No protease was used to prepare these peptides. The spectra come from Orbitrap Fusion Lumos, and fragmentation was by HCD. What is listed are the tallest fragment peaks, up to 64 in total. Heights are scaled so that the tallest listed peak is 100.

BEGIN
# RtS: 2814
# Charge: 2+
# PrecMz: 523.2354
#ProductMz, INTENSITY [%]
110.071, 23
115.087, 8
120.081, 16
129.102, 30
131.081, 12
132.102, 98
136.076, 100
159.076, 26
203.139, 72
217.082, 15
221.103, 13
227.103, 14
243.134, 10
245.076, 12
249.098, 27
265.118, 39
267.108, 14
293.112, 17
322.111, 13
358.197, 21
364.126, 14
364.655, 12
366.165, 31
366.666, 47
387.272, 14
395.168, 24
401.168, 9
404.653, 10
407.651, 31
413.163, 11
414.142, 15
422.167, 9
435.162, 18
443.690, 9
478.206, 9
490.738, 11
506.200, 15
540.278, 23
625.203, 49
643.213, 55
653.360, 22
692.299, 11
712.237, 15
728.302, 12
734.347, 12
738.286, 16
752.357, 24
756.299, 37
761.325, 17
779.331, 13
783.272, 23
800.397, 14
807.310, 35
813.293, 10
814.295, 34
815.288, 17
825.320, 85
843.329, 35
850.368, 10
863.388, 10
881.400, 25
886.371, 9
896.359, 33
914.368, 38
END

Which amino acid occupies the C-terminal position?
Leucine or isoleucine, symbol L/I.

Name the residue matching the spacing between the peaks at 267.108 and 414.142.
Delta = 147.034; match: methionine (M) with oxidation (residue mass 147.035).

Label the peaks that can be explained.
110.071  Imm-H
131.081  internal-SA-CO
132.102  y1
159.076  internal-SA
203.139  y2
249.098  b2-H2O
267.108  b2
322.111  b5 2+
413.163  b7-H2O 2+
414.142  b3
422.167  b7 2+
625.203  b5-H2O
643.213  b5
692.299  b6-CH4SO
728.302  a6
738.286  b6-H2O
756.299  b6
779.331  b7-CH4SO
825.320  b7-H2O
843.329  b7
850.368  b8-CH4SO
886.371  a8
896.359  b8-H2O
914.368  b8

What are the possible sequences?
EHM(ox)NDLSAL
Conf.: firm

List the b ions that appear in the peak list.
b2, b3, b5, b6, b7 and b8.

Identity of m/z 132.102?
It is y1 at m/z 132.102: the last residue (L), charge 1+.

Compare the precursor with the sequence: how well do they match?
With a calculated m/z of 523.2346, the error comes to +1.6 ppm.

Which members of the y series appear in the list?
y1 and y2.